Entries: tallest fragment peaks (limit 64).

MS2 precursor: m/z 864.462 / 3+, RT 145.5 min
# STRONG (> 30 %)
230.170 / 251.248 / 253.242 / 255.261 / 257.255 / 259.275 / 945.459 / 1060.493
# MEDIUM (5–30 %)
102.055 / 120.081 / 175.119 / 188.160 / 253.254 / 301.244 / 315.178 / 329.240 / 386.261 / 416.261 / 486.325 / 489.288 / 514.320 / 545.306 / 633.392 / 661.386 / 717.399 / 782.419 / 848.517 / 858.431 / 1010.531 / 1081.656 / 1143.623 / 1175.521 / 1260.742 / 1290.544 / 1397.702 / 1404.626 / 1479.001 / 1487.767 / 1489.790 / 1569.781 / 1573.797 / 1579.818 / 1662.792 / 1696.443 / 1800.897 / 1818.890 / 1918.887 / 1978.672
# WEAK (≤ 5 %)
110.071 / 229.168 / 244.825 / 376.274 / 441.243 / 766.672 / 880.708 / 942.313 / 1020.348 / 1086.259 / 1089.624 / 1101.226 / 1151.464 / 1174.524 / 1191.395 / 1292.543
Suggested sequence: [TMT6plex]-VGQFIGK[TMT6plex]IDDDSPSEEAGLR 99%
Modified residues: a TMT 6/10/11-plex tag on the N-terminus and a TMT 6/10/11-plex tag on K7
Chemical formula: C107[13C]8H185N27[15N]2O38
Bond coverage: 12 of 19
From protein: Na(+)/H(+) exchange regulatory cofactor NHE-RF1 (MGAL_10B090183, A0A8B6EU84)
Organism: Mytilus galloprovincialis
Stretches of unproven order: I5-I8, P13-E15, A17-L19
Fragment assignments:
  945.459 y9
  230.170 intact tag
  1060.493 y10
  1175.521 y11
  175.119 y1
  416.261 y4
  661.386 b4
  858.431 y8
  514.320 b3
  329.240 b1
  1290.544 y12
  301.244 a1
  633.392 a4
  545.306 y5
  386.261 b2
  120.081 imm. F
  486.325 a3
  1800.897 y15-NH3
  102.055 imm. E

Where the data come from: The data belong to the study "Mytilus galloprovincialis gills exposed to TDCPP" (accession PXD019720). Organism: Mytilus galloprovincialis. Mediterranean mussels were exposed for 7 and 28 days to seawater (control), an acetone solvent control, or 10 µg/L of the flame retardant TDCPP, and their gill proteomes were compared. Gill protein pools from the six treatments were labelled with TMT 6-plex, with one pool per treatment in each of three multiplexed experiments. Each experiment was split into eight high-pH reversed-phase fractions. Sample details: run type: fraction series; material: gills; mixed conditions: control, solvent control (acetone) and TDCPP 10 µg/L at 7 and 28 days; extract: high pH reversed-phase peptide fraction; fraction: fraction 4. Cleaved with trypsin. Mass spectrometer used: LTQ Orbitrap Elite.